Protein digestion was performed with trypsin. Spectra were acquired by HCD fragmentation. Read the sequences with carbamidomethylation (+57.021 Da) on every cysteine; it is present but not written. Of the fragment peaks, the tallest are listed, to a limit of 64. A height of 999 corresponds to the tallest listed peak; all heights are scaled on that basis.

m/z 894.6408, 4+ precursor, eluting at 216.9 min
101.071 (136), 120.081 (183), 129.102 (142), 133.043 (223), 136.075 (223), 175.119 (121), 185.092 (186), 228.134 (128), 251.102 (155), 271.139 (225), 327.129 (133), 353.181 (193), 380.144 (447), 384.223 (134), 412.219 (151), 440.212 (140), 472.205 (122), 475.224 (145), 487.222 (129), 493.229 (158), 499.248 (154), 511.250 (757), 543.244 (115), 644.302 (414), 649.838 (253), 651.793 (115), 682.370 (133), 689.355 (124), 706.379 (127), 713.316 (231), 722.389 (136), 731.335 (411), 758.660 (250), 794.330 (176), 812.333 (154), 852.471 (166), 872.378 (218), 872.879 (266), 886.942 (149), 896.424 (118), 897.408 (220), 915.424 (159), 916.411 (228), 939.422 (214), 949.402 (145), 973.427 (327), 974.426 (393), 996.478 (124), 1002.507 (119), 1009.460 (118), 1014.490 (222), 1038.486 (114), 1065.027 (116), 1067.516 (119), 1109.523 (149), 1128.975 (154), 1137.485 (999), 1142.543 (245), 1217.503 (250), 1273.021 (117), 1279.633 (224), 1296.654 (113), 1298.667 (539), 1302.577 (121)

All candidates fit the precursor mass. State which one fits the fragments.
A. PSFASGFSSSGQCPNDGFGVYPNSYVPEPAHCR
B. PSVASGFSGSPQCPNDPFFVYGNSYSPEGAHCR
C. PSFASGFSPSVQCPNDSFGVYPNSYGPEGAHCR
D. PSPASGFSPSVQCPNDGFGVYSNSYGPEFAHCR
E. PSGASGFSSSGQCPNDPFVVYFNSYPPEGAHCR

The peptide is PSPASGFSPSVQCPNDGFGVYSNSYGPEFAHCR (D). The number of matched b and y ions is 4 for A, 6 for B, 5 for C, 21 for D and 4 for E.

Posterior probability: 99%
Fragment assignments:
175.12: y1
472.21: y3
543.24: y4
916.41: y7
973.43: y8
487.22: y8²⁺
794.33: y13²⁺
872.38: y15²⁺
974.43: y17²⁺
1137.49: y20²⁺
758.66: y20³⁺
1217.50: y21²⁺
185.09: b2
353.18: b4
440.21: b5
644.30: b7
731.34: b8
915.42: b10
1014.49: b11
1142.54: b12
1302.58: b13
1128.98: y20-NH3²⁺
1273.02: y22-NH3²⁺
713.32: b8-H2O
897.41: b10-H2O
996.48: b11-H2O
412.22: a5
228.13: int. VQ
251.10: int. YS
327.13: int. PND
101.07: imm Q
120.08: imm F
133.04: imm C(cam)
136.08: imm Y
872.88: y15²⁺ 13C